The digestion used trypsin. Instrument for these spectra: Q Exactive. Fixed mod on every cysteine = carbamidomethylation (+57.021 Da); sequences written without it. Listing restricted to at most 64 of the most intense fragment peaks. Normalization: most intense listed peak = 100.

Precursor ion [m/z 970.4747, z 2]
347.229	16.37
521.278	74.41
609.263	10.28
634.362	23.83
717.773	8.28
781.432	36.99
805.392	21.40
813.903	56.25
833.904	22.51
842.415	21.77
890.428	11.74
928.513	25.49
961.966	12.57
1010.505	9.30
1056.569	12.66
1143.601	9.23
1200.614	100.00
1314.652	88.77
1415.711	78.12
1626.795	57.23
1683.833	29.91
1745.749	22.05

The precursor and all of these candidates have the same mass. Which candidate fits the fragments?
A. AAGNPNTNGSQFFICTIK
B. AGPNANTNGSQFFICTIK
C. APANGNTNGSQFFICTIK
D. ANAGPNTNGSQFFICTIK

D, which is ANAGPNTNGSQFFICTIK. The matched b and y ions number 11 for A, 9 for B, 9 for C and 13 for D.

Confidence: secure
Peak identities:
- y4, 521.278
- y5, 634.362
- y6, 781.432
- y7, 928.513
- y8, 1056.569
- y9, 1143.601
- y10, 1200.614
- y11, 1314.652
- y12, 1415.711
- y14, 1626.795
- y14²⁺, 813.903
- y15, 1683.833
- y15²⁺, 842.415
- y14-NH3²⁺, 805.392
- y15-NH3²⁺, 833.904
- b7-NH3, 609.263
- prec-NH3²⁺, 961.966